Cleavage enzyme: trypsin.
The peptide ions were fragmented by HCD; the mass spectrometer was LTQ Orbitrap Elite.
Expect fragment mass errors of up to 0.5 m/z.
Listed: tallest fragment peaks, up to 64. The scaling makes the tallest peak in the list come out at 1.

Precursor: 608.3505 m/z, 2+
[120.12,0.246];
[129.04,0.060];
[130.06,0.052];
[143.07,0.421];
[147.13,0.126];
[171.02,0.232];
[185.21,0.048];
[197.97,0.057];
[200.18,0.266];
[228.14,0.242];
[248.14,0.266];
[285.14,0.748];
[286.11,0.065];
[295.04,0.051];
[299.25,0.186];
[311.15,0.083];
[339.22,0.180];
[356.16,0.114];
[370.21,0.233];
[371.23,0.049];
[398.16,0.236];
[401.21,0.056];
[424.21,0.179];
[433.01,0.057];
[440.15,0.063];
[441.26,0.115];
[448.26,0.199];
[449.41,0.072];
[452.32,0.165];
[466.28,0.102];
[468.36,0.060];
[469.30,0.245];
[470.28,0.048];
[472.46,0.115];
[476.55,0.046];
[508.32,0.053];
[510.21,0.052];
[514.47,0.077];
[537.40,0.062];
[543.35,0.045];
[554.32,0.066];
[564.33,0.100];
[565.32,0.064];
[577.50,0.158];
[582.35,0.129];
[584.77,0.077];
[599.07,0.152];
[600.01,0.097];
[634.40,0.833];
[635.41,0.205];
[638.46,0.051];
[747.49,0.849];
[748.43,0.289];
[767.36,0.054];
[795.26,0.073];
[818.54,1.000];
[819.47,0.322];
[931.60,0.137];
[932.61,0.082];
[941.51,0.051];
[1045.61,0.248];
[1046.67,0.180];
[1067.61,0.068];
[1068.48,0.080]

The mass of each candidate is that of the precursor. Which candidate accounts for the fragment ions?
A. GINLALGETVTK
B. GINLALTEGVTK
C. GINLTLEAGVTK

A, peptide GINLALGETVTK. Matched b and y ions stand at 15 for A, 13 for B and 9 for C.

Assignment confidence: almost certain
Annotation: y1-H2O at 129.04; a2 at 143.07; y1 at 147.13; b2 at 171.02; y2 at 248.14; b3 at 285.14; a4 at 370.21; b4 at 398.16; a5 at 441.26; y4 at 448.26; y4 iso1 at 449.41; b5-NH3 at 452.32; y9++ at 466.28; b5 at 469.30; b5 iso1 at 470.28; a6 at 554.32; b6-H2O at 564.33; y5 at 577.50; b6 at 582.35; y6 at 634.40; y6 iso1 at 635.41; y7 at 747.49; y7 iso1 at 748.43; y8 at 818.54; y8 iso1 at 819.47; y9 at 931.60; y9 iso1 at 932.61; y10 at 1045.61; y10 iso1 at 1046.67